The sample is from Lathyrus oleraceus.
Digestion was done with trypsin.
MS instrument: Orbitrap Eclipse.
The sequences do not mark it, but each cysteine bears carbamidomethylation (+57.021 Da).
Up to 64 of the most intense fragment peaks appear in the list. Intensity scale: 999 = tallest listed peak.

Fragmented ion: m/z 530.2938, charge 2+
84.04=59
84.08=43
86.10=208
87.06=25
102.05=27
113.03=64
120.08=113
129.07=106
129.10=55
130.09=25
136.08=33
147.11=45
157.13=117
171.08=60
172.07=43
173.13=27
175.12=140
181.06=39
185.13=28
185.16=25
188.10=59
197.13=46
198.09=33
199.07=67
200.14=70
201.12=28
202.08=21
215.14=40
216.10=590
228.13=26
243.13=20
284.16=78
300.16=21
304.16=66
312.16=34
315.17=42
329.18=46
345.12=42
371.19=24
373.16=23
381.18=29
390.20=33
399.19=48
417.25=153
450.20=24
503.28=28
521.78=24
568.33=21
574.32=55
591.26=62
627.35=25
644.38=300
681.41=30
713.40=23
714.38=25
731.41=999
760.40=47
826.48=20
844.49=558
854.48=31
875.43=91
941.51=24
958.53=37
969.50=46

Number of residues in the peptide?
9 residues long.

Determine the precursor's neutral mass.
The m/z less the proton mass (1.00728), all multiplied by 2, is 1058.573 Da.

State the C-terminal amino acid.
Arginine [R].

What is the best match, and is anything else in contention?
1. TNISNLLER (confidence 0.99)

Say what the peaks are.
175.12,y1
304.16,y2
417.25,y3
644.38,y5
731.41,y6
844.49,y7
958.53,y8
216.10,b2
329.18,b3
627.35,y5-NH3
713.40,y6-H2O
714.38,y6-NH3
826.48,y7-H2O
941.51,y8-NH3
198.09,b2-H2O
199.07,b2-NH3
312.16,b3-NH3
399.19,b4-NH3
188.10,a2
521.78,precursor-NH3²⁺
173.13,internal IS-CO
200.14,internal NI-CO
201.12,internal IS
202.08,internal SN
215.14,internal LE-CO
228.13,internal NI
243.13,internal LE
315.17,internal NIS
84.04,immonium E-H2O
86.10,immonium L/I
87.06,immonium N
102.05,immonium E
Probably co-isolated: ALDWAINEK (2+, m/z 530.28): y1 147.11, b2 185.13, b3 300.16, y3 390.20, y4 503.28, y5 574.32, y6 760.40, y7 875.43